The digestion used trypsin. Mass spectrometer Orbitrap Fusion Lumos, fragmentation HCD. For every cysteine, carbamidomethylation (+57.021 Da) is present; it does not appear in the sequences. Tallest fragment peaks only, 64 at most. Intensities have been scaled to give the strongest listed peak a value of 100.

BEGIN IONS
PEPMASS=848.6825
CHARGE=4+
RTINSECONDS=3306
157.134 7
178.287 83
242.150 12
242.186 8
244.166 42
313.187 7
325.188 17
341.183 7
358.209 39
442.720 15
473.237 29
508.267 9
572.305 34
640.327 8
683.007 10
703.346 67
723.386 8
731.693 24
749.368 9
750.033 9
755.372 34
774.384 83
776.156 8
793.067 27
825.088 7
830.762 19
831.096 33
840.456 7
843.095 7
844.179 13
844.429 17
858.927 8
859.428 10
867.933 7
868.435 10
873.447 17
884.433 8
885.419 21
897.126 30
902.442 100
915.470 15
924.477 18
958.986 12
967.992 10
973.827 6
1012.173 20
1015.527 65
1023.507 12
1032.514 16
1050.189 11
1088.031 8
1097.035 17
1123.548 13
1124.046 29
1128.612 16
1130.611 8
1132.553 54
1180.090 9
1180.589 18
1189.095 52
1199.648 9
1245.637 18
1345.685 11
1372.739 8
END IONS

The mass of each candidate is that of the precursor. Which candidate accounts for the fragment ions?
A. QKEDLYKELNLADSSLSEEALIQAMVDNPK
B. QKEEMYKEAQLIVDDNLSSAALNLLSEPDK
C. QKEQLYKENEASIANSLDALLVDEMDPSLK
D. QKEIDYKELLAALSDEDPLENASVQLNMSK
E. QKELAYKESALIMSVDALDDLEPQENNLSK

A (QKEDLYKELNLADSSLSEEALIQAMVDNPK). b and y ions matched to peaks: 29 for A, 1 for B, 3 for C, 0 for D and 0 for E.

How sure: very strong, 99%
Peak assignments: int. IQ at 242.150 | y2 at 244.166 | int. IQA at 313.187 | y3-NH3 at 341.183 | y3 at 358.209 | y8-H2O^2 at 442.720 | y4 at 473.237 | y9^2 at 508.267 | y5 at 572.305 | y6 at 703.346 | b12^2 at 723.386 | b19^3 at 731.693 | b20^3 at 755.372 | y7 at 774.384 | b21^3 at 793.067 | b22^3 at 830.762 | b22^3 13C at 831.096 | p-H2O^4 at 844.179 | p-NH3^4 at 844.429 | b15-H2O^2 at 858.927 | b15-NH3^2 at 859.428 | b15^2 at 867.933 | b15^2 13C at 868.435 | b23^3 at 873.447 | y8-H2O at 884.433 | y8-NH3 at 885.419 | b24^3 at 897.126 | y8 at 902.442 | b16-H2O^2 at 915.470 | b16^2 at 924.477 | b17-H2O^2 at 958.986 | b17^2 at 967.992 | b26^3 at 973.827 | b27^3 at 1012.173 | y9 at 1015.527 | b18-H2O^2 at 1023.507 | b18^2 at 1032.514 | b28^3 at 1050.189 | b19-H2O^2 at 1088.031 | b19^2 at 1097.035 | b20-H2O^2 at 1123.548 | b20-NH3^2 at 1124.046 | y10 at 1128.612 | b20^2 at 1132.553 | b21-H2O^2 at 1180.090 | b21-NH3^2 at 1180.589 | b21^2 at 1189.095 | y11 at 1199.648 | b22^2 at 1245.637